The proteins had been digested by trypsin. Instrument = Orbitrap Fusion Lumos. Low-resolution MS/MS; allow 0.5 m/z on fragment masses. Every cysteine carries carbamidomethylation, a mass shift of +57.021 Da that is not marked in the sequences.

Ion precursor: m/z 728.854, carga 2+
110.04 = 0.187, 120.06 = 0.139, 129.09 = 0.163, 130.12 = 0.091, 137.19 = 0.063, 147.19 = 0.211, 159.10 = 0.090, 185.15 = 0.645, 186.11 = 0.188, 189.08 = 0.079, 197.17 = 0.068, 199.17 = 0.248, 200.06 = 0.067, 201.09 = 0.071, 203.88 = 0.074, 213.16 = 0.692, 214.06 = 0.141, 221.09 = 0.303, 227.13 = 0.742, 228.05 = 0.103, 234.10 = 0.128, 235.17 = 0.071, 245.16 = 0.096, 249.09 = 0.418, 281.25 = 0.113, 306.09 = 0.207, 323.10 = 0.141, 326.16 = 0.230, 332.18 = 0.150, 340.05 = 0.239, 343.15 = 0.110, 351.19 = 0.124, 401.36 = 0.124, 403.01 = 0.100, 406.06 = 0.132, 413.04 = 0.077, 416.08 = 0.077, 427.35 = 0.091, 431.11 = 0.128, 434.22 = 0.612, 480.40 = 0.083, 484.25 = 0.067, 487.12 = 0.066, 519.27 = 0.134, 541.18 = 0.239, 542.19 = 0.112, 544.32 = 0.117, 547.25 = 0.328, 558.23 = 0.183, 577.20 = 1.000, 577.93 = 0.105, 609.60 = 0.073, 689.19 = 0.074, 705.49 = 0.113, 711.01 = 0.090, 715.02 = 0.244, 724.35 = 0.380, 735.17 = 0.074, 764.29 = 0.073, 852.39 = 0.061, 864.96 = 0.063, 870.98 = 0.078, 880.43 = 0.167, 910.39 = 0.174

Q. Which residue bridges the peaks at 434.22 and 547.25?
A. Peak-to-peak difference 113.03; matches leucine or isoleucine (L/I), residue mass 113.08.

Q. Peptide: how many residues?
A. The peptide has 12 residues.

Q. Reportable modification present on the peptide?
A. Yes; cyclisation to pyroglutamate on the N-terminus.

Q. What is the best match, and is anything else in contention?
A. (pyro)-QHGQLWFPEGFK
Posterior probability: 99%
Other contenders: none found

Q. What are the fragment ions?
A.
mz,ion
147.19,y_1
351.19,y_3
577.20,y_5
724.35,y_6
910.39,y_7
249.09,b_2
306.09,b_3
434.22,b_4
547.25,b_5
880.43,b_7
129.09,y_1-H2O
416.08,b_4-H2O
221.09,a_2
519.27,a_5
852.39,a_7
110.04,Imm-H
120.06,Imm-F
159.10,Imm-W

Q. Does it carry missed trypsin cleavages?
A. No missed sites.